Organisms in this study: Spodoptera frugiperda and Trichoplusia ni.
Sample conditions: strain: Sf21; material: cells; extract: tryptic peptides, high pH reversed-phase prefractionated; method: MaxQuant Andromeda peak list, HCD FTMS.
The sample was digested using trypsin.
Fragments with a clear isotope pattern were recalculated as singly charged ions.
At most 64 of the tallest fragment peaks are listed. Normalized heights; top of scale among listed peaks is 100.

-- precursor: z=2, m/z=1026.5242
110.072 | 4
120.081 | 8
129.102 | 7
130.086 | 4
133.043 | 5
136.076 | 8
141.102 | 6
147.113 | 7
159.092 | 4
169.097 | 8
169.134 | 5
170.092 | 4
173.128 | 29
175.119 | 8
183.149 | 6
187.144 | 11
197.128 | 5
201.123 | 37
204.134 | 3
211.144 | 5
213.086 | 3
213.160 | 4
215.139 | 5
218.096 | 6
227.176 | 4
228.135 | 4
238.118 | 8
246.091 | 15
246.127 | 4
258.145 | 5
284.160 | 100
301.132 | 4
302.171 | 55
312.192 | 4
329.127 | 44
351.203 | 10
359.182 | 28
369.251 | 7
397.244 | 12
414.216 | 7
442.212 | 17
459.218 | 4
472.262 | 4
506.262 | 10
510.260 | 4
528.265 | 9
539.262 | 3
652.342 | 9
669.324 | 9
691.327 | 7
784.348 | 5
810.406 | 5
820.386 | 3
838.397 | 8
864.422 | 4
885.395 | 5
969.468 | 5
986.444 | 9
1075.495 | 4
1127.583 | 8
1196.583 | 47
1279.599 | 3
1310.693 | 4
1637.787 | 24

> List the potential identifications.
SLTIPAC[Carbamidomethyl]LPITTDYFPDK [0.99]

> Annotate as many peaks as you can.
147.113: y_1+ | 506.262: y_4+ | 669.324: y_5+ | 784.348: y_6+ | 885.395: y_7+ | 986.444: y_8+ | 1196.583: y_10+ | 1637.787: y_14+ | 201.123: b_2+ | 302.171: b_3+ | 129.102: y_1-H2O+ | 130.086: y_1-NH3+ | 284.160: b_3-H2O+ | 397.244: b_4-H2O+ | 173.128: a_2+ | 141.102: int. PA-CO | 169.097: int. PA | 183.149: int. IP-CO | 187.144: int. LT-CO | 197.128: int. LT-H2O | 211.144: int. IP | 213.086: int. PD | 215.139: int. LT | 312.192: int. TIP | 329.127: int. PAC[Carbamidomethyl] | 442.212: int. IPAC[Carbamidomethyl] | 528.265: int. PITTD | 539.262: int. PAC[Carbamidomethyl]LP | 691.327: int. PITTDY | 120.081: F immonium | 133.043: C(cam) immonium | 136.076: Y immonium

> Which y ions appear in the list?
y1, y4, y5, y6, y7, y8, y10 and y14.

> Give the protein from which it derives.
GATOR complex protein Iml1 isoform X1 (LOC118267237, A0A9R0E3W5, Spodoptera frugiperda), residues 711 to 728; number of other genes with the same peptide: 1.

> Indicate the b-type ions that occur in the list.
b2 and b3.